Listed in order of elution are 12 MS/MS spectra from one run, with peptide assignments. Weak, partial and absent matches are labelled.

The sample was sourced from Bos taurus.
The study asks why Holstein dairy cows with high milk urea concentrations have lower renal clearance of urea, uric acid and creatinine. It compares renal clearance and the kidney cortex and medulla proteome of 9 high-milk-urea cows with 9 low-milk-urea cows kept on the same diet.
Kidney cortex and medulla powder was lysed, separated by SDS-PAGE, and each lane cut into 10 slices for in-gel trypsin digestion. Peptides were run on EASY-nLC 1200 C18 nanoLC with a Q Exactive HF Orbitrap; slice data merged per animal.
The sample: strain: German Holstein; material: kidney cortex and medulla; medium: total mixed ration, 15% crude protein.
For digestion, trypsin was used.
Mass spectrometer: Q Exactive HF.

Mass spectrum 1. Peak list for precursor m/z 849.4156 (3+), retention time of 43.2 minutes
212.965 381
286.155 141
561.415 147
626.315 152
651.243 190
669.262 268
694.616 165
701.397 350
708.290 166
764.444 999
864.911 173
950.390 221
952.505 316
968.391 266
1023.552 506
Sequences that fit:
  NHDSSQPTTPSPSSVASTPAPNLPR picked at isotope +1 | 0.60
Observed mass: 2545.225 Da (M+1 peak)
Explained peaks:
651.243	b(6)-H2O
669.262	b(6)
764.444	y(7)
950.390	b(9)-H2O
952.505	y(9)
968.391	b(9)
1023.552	y(10)

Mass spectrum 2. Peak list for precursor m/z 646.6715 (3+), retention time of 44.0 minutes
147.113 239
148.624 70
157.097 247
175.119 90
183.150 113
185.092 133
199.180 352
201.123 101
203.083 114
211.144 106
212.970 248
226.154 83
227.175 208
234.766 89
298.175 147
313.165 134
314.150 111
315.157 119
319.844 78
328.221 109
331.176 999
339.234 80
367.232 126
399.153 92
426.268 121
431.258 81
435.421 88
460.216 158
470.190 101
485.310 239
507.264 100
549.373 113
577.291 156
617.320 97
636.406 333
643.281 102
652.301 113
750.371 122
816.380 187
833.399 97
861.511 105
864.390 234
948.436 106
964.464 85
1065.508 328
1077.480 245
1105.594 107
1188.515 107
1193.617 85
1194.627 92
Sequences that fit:
  SPLKPLPQEDQQVEW(ox)K | 0.75
Observed mass: 1936.993 Da
Explained peaks:
147.113	y(1)
157.097	a(2)
185.092	b(2)
298.175	b(3)
331.176	y(2)-H2O
367.232	b(7)++
426.268	b(4)
431.258	b(8)++
460.216	y(3)-H2O
549.373	internal-PLKPL
577.291	y(4)
617.320	b(11)++
636.406	b(6)
643.281	y(10)-NH3++
816.380	y(6)-NH3
833.399	y(6)
861.511	b(8)
948.436	y(7)
1077.480	y(8)
1105.594	b(10)
1188.515	y(9)-NH3

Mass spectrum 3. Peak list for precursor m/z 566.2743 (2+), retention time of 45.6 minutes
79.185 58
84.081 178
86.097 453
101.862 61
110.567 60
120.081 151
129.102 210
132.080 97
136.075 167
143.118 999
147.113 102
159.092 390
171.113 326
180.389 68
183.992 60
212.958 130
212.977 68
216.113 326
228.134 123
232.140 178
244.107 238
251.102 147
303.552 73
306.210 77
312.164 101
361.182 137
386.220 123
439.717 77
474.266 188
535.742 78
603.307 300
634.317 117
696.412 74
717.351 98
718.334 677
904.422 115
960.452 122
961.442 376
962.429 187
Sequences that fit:
  AVGWN(deam)ELEGR | 0.99
Backbone bonds with an ion: 7 of 9
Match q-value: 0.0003
Protein match: Pterin-4-alpha-carbinolamine dehydratase (PCBD1, Q3ZBD3)
Species: Bos taurus
Observed mass: 1130.534 Da
Explained peaks:
86.097	L/I immonium
143.118	a(2)
159.092	W immonium
171.113	b(2)
216.113	internal-GW-CO
228.134	b(3)
232.140	y(2)
244.107	internal-GW
361.182	y(3)
474.266	y(4)
603.307	y(5)
718.334	y(6)
904.422	y(7)
961.442	y(8)

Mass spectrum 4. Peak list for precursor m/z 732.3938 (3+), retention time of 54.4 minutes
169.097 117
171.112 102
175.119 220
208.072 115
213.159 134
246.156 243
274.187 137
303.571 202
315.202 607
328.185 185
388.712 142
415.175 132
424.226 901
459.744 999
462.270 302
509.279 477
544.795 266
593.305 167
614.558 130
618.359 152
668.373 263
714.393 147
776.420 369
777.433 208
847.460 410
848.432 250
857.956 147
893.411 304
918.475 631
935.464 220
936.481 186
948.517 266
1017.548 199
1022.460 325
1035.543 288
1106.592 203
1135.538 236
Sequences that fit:
  GPRPEPAAAAVAASTASAGVFPAK picked at isotope +1 | 0.90
Backbone bonds with an ion: 11 of 23
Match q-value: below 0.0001
Protein match: Cardiotrophin-1 (CTF1, A0A3Q1LWW2)
Species: Bos taurus
Observed mass: 2194.160 Da (M+1 peak)
Explained peaks:
169.097	internal-PA
171.112	internal-AV
315.202	y(3)
388.712	b(8)++
424.226	b(9)++
459.744	b(10)++
462.270	y(4)
509.279	b(11)++
544.795	b(12)++
618.359	y(6)
776.420	b(8)
847.460	y(9)
857.956	b(20)-H2O++
918.475	b(10)
948.517	y(10)
1017.548	b(11)
1035.543	y(11)
1106.592	y(12)

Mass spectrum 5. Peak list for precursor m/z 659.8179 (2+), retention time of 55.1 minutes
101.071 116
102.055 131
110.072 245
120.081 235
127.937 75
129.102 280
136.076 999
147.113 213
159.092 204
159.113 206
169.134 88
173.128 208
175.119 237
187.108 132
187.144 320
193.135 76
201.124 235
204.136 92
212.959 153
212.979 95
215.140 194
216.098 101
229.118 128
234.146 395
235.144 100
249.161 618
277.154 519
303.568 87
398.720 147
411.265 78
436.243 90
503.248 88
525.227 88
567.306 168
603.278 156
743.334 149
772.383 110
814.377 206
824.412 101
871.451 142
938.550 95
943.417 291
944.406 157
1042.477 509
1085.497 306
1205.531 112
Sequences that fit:
  LYVEAAFPGDSK, carrying a sodium ion in place of a proton (+21.982 Da) at an undetermined site | 0.90
Protein match: Neprilysin (MME, E1BPL8)
Species: Bos taurus
Observed mass: 1317.621 Da
Explained peaks:
102.055	E immonium
120.081	F immonium
129.102	y(1)-H2O
136.076	Y immonium
147.113	y(1)
201.124	internal-VE-CO
229.118	internal-VE
234.146	y(2)
249.161	a(2)
277.154	b(2)
525.227	y(5)
603.278	y(11)++
743.334	y(7)
814.377	y(8)
943.417	y(9)
1042.477	y(10)
1085.497	b(10)
1205.531	y(11)

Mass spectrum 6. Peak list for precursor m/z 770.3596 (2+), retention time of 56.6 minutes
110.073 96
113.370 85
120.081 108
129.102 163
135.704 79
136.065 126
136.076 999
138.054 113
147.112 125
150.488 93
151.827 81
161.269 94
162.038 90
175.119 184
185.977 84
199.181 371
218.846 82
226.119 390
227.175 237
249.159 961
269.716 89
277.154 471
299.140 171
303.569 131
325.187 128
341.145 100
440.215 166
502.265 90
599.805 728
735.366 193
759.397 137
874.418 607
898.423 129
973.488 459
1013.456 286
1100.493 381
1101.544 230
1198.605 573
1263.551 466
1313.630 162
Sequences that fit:
  IYYSDYTN(deam)QMIK | 0.80
  IYYSDYTNQ(deam)MIK | 0.15
The peaks do not settle the modification site.
Protein match: Low-density lipoprotein receptor-related protein 2 (LRP2, F1N6H1)
Species: Bos taurus
Observed mass: 1538.705 Da
Explained peaks for the first candidate:
129.102	y(1)-H2O
136.076	Y immonium
147.112	y(1)
249.159	a(2)
277.154	b(2)
440.215	b(3)
502.265	y(4)-NH3
735.366	y(6)
898.423	y(7)
1013.456	y(8)
1100.493	y(9)
1263.551	y(10)

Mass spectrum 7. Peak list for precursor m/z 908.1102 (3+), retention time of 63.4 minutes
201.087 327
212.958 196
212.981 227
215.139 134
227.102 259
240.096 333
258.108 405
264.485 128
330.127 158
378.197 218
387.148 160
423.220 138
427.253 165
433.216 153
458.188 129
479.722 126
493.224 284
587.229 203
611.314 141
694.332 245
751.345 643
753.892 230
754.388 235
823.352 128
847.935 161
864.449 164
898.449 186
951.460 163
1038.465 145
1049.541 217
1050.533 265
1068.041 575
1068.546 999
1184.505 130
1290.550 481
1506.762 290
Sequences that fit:
  AEEQEPELTSTPNFVVEVTKDGSSK picked at isotope +1 | 0.90
Backbone bonds with an ion: 10 of 24
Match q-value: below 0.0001
Protein match: Complement component 1 Q subcomponent-binding protein, mitochondrial (C1QBP, Q3T0B6)
Species: Bos taurus
Observed mass: 2721.309 Da (M+1 peak)
Explained peaks:
201.087	b(2)
330.127	b(3)
378.197	y(4)
387.148	internal-EEQ
427.253	internal-VVEV
458.188	b(4)
493.224	y(5)
587.229	b(5)
753.892	y(14)++
754.388	y(14)++ M+1
847.935	y(16)++
898.449	y(17)++
1049.541	y(10)
1068.041	y(20)++
1068.546	y(20)++ M+1
1506.762	y(14)

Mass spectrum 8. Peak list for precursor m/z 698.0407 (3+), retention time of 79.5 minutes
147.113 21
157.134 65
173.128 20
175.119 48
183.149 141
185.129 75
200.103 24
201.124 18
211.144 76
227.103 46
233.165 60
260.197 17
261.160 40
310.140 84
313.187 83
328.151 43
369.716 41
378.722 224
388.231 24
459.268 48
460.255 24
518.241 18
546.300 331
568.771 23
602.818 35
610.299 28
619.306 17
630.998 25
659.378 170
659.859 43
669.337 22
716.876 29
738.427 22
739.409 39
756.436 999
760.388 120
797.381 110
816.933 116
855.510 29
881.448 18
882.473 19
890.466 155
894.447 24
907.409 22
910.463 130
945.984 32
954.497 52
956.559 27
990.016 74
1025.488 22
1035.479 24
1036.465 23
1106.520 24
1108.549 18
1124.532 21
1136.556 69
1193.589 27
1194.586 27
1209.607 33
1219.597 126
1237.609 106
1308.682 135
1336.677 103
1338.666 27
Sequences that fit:
  IAQFLSDIPETVPLSAVNR and a sodium ion in place of a proton (+21.982 Da), position not fixed by the fragments | 0.90
Protein match: Acetyl-CoA acyltransferase 1 (ACAA1, Q3ZC41)
Species: Bos taurus
Observed mass: 2091.100 Da
Explained peaks:
157.134	a(2)
173.128	internal-LS-CO
175.119	y(1)
183.149	internal-IP-CO
185.129	b(2)
200.103	internal-AQ
201.124	internal-LS
211.144	internal-IP
227.103	internal-PE
233.165	internal-FL-CO
261.160	internal-FL
310.140	internal-PET-H2O
313.187	b(3)
328.151	internal-PET
369.716	y(7)-H2O++
378.722	y(7)++
388.231	y(3)
459.268	y(4)
460.255	b(4)
546.300	y(5)
659.378	y(6)
716.876	y(13)++
738.427	y(7)-H2O
739.409	y(7)-NH3
756.436	y(7)
760.388	y(14)++
797.381	b(7)
816.933	y(15)++
855.510	y(8)
882.473	a(8)
890.466	y(16)++
910.463	b(8)
945.984	y(17)-NH3++
954.497	y(17)++
956.559	y(9)
990.016	y(18)++
1136.556	b(10)
1209.607	a(11)
1219.597	b(11)-H2O
1237.609	b(11)
1308.682	a(12)
1336.677	b(12)

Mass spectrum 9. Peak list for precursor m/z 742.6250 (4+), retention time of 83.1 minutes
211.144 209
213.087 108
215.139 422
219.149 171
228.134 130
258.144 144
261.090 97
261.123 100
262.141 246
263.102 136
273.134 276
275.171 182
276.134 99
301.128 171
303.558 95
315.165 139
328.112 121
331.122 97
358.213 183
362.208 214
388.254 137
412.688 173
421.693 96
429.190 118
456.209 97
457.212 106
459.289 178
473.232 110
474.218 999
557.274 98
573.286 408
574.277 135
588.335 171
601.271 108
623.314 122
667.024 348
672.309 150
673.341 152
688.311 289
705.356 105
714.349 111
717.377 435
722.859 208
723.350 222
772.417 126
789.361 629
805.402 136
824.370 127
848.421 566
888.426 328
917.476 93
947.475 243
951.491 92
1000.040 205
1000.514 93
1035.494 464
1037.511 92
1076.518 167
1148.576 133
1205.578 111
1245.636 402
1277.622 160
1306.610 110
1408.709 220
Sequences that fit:
  NWQTAATSLSASNLIYPIFVTDVPDDK picked at isotope +1 | 0.98
Backbone bonds with an ion: 14 of 26
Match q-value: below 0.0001
Protein match: Delta-aminolevulinic acid dehydratase (ALAD, Q58DK5)
Species: Bos taurus
Observed mass: 2966.471 Da (M+1 peak)
Explained peaks:
262.141	y(2)
273.134	a(2)
301.128	b(2)
315.165	internal-SNL
328.112	internal-PDD
358.213	internal-PIF
429.190	b(3)
456.209	y(4)-H2O
474.218	y(4)
573.286	y(5)
601.271	b(5)
623.314	y(11)++
672.309	b(6)
688.311	y(6)
789.361	y(7)
888.426	y(8)
1035.494	y(9)
1148.576	y(10)
1245.636	y(11)
1408.709	y(12)

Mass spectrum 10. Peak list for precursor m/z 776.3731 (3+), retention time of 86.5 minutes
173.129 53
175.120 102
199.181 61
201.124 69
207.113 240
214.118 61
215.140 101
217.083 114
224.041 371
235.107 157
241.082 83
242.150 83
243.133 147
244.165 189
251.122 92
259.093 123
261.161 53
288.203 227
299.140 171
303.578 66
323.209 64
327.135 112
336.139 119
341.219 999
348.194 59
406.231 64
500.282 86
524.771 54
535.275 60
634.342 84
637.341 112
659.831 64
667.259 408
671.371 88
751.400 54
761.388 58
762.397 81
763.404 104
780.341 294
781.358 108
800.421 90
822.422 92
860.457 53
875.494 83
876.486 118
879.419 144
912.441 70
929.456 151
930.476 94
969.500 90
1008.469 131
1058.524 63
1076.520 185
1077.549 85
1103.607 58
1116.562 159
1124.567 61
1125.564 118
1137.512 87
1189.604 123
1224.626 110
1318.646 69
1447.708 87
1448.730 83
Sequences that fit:
  QSTVSEKGTSALM(ox)TVELDEER picked at isotope +1 | 0.45
Observed mass: 2326.097 Da (M+1 peak)
Explained peaks:
175.120	y(1)
299.140	b(3)-H2O
659.831	b(13)-H2O++
912.441	y(16)++
1058.524	b(11)-H2O
1076.520	b(11)
1137.512	y(9)
1189.604	b(12)
1318.646	b(13)-H2O

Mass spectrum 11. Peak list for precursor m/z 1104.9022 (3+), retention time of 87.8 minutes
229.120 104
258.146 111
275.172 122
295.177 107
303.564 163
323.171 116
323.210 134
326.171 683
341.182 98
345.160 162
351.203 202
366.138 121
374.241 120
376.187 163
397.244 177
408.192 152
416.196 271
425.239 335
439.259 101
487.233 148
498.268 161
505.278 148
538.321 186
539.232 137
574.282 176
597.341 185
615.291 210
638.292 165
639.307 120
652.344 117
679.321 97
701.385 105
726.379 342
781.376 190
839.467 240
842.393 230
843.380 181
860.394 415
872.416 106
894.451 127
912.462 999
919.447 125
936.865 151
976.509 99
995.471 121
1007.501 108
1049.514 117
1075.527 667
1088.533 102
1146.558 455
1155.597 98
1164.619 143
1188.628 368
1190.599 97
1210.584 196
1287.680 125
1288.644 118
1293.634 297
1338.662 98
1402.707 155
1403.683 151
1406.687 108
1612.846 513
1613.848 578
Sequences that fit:
  AAMAAAQSGTPGPVFVELPLDVLYPYFMVQK picked at isotope +2 | 0.99
Backbone bonds with an ion: 15 of 30
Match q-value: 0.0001
Protein match: 2-hydroxyacyl-CoA lyase 2 (ILVBL, A6QQT9)
Species: Bos taurus
Observed mass: 3311.685 Da (M+2 peak)
Explained peaks:
258.146	y(2)-NH3
275.172	y(2)
326.171	internal-PLD
345.160	b(4)
351.203	internal-PGPV
374.241	y(3)
376.187	internal-FVE
408.192	internal-PYF
416.196	b(5)
425.239	internal-PLDV
487.233	b(6)
498.268	internal-PGPVF
505.278	y(4)
538.321	internal-PLDVL
539.232	internal-PYFM
597.341	internal-PGPVFV
615.291	b(7)
652.344	y(5)
701.385	internal-PLDVLY
842.393	b(10)-H2O
860.394	b(10)
912.462	y(7)
1075.527	y(8)
1210.584	b(14)
1287.680	y(10)
1402.707	y(11)
1612.846	y(13)
1613.848	y(13) M+1

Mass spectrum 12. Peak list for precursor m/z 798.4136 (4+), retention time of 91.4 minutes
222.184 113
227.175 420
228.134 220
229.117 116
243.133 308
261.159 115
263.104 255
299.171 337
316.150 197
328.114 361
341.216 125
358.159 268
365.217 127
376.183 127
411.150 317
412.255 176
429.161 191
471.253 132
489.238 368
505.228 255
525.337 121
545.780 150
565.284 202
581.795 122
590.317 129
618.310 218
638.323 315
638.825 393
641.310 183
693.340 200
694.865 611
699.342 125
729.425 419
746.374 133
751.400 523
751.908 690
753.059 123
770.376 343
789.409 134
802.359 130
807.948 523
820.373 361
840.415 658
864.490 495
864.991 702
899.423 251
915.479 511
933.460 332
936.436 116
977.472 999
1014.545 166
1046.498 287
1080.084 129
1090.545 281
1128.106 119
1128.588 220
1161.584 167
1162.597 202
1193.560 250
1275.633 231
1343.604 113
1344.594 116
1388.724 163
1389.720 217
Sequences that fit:
  IEDFLSDLPDDTVLLLLNAIHFQGFWR picked at isotope +3 | 0.99
Backbone bonds with an ion: 17 of 26
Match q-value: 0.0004
Protein match: Alpha-2-antiplasmin (SERPINF2, P28800)
Species: Bos taurus
Observed mass: 3189.625 Da (M+3 peak)
Explained peaks:
227.175	internal-LL
228.134	internal-LN
229.117	internal-DL
243.133	b(2)
261.159	internal-FL
263.104	internal-DF
299.171	internal-LNA
316.150	internal-LSD
328.114	internal-PDD
341.216	internal-LLN
358.159	b(3)
376.183	internal-DFL
412.255	internal-LLNA
429.161	internal-PDDT
489.238	y(7)++
505.228	b(4)
545.780	y(8)++
565.284	y(4)
590.317	a(5)
618.310	b(5)
638.323	y(10)++
638.825	y(10)++ M+1
641.310	internal-PDDTVL
693.340	y(5)
694.865	y(11)++
751.400	y(12)++
751.908	y(12)++ M+1
802.359	b(7)-H2O
807.948	y(13)++
820.373	b(7)
840.415	y(6)
864.490	y(14)++
864.991	y(14)++ M+1
933.460	b(8)
977.472	y(7)
1090.545	y(8)
1128.106	y(19)++
1161.584	y(9)
1162.597	y(9) M+1
1275.633	y(10)
1343.604	b(12)-H2O
1388.724	y(11)
1389.720	y(11) M+1